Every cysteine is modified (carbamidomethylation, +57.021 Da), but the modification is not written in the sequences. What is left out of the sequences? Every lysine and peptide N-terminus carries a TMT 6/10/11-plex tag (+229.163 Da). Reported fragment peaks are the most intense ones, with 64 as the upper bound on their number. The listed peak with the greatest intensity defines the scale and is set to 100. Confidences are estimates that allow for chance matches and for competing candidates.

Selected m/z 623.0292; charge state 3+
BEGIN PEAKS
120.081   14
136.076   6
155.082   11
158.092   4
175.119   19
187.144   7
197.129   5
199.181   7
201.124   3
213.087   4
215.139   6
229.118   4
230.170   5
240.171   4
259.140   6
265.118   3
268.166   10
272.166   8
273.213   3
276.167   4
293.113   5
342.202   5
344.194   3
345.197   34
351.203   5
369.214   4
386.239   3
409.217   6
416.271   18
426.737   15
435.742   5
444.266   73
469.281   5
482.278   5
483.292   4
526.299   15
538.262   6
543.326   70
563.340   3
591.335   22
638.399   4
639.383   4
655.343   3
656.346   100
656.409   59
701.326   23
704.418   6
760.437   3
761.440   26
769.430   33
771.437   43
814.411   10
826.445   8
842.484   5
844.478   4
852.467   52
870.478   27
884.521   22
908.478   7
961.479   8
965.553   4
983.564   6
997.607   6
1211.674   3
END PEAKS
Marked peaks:
- 175.119: y1
- 276.167: y2
- 543.326: y5
- 272.166: y5++
- 656.409: y6
- 771.437: y7
- 884.521: y8
- 997.607: y9
- 345.197: b1
- 444.266: b2
- 656.346: b4
- 769.430: b5
- 870.478: b6
- 983.564: b7
- 1211.674: b9
- 158.092: y1-NH3
- 259.140: y2-NH3
- 526.299: y5-NH3
- 638.399: y6-H2O
- 639.383: y6-NH3
- 852.467: b6-H2O
- 965.553: b7-H2O
- 416.271: a2
- 842.484: a6
- 155.082: internal-PG
- 187.144: internal-LT-CO
- 197.129: internal-VP
- 201.124: internal-DL-CO
- 213.087: internal-PD
- 215.139: internal-LT
- 229.118: internal-DL
- 268.166: internal-LPG
- 342.202: internal-LID
- 369.214: internal-PGIT
- 230.170: intact tag
Interpretation: DVPDLTLIDLPGITR (confident)
Modified residues: only the fixed ones; Elemental formula: C81[13C]4H144N19[15N]O26; Monoisotopic mass: 1866.0665 Da; Precursor mass error: -0.4 ppm; Bonds covered: 11 of 14; Protein's organism: Homo sapiens; Order not fixed by the main ion series: P3-D4, P11-I13

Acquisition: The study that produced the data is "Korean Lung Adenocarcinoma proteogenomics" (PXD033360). Biological source: Homo sapiens. Conditions of this sample: material: lung tissue; clinical group: never-smoker lung adenocarcinoma without EGFR or ALK alteration; extract: tryptic peptides, high-pH reversed-phase fraction, global proteome; fraction: 23. The digestion used trypsin. Instrument = Q Exactive; fragmentation = HCD.